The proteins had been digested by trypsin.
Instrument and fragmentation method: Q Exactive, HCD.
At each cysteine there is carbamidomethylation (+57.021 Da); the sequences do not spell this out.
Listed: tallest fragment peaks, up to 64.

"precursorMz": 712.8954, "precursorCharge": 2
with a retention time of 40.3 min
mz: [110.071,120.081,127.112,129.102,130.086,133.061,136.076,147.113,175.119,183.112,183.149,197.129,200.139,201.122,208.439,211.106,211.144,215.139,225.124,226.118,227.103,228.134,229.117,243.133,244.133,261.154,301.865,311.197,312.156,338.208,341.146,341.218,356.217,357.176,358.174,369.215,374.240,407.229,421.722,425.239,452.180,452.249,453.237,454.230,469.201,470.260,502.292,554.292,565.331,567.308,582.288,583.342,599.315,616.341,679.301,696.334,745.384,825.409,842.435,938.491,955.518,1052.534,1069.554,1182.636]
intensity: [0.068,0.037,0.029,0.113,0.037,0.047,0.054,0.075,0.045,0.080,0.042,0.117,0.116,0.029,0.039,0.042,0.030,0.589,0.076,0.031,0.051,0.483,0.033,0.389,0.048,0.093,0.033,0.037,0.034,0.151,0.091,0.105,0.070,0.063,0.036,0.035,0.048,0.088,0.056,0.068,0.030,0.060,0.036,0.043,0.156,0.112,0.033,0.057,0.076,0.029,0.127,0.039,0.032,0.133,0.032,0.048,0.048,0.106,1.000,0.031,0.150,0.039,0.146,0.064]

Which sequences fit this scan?
EILNLPENQLNK (0.99)

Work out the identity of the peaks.
- y1, 147.113
- y2, 261.154
- y3, 374.240
- y4, 502.292
- y5, 616.341
- y6, 745.384
- y7, 842.435
- y7(2+), 421.722
- y8, 955.518
- y9, 1069.554
- y10, 1182.636
- b2, 243.133
- b3, 356.217
- b4, 470.260
- b5, 583.342
- y1-18, 129.102
- y1-17, 130.086
- y2-17, 244.133
- y5-17, 599.315
- y7-17, 825.409
- y8-17, 938.491
- y9-17, 1052.534
- b2-18, 225.124
- b3-18, 338.208
- b4-18, 452.249
- b4-17, 453.237
- b5-18, 565.331
- a2, 215.139
- int. LP-28, 183.149
- int. LN-28, 200.139
- int. LP, 211.144
- int. PE, 227.103
- int. LN, 228.134
- int. PEN, 341.146
- int. ILN, 341.218
- int. NLPE, 454.230
- int. PENQ, 469.201
- int. PENQL, 582.288
- int. PENQLN, 696.334

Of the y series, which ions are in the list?
y1, y2, y3, y4, y5, y6, y7, y8, y9 and y10.

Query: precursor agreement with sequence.
Compared with the calculated m/z (712.8908), the error amounts to +6.4 ppm.

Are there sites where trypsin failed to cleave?
None present.